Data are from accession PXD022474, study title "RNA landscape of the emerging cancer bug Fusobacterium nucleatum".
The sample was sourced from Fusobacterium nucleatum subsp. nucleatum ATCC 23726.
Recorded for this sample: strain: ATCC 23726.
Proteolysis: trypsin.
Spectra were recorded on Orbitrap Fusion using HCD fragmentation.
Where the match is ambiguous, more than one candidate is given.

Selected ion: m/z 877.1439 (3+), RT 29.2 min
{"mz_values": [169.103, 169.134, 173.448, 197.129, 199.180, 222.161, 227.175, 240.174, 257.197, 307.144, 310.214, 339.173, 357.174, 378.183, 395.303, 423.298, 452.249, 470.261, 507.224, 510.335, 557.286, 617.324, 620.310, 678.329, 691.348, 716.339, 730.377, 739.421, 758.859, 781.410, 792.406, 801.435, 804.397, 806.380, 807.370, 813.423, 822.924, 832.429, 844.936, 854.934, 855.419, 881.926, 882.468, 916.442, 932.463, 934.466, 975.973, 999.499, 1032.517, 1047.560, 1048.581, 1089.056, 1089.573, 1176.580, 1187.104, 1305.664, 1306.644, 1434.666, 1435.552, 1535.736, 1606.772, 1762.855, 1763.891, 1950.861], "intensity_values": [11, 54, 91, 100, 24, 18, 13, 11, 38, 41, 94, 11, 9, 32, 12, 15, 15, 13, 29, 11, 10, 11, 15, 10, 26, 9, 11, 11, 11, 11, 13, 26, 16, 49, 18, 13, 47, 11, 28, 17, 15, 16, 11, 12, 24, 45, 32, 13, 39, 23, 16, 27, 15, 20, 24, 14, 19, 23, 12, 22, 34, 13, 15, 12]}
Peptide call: KKPVIISTGVATEEEIKDAIEAC(cam)K
Certainty: confident
Other contenders: -
Elemental formula: C114H197N29O39S | Calculated monoisotopic mass: 2628.4044 Da | Matched intensity: 47% | Protein's organism: Fusobacterium nucleatum | Order not shown by the fragments: P3-V4, G9-V10, C23-K24
Fragment assignments: {"b2-NH3": 240.174, "b2": 257.197, "y2": 307.144, "internal-PVI": 310.214, "y3": 378.183, "internal-PVII": 423.298, "y4": 507.224, "y5": 620.310, "y6": 691.348, "y7": 806.380, "y16++": 881.926, "y8-H2O": 916.442, "y17++": 932.463, "y8": 934.466, "y18++": 975.973, "y19++": 1032.517, "y9": 1047.560, "y20++": 1089.056, "y10": 1176.580, "y22++": 1187.104, "y12": 1434.666, "y13": 1535.736, "y14": 1606.772, "y16": 1762.855}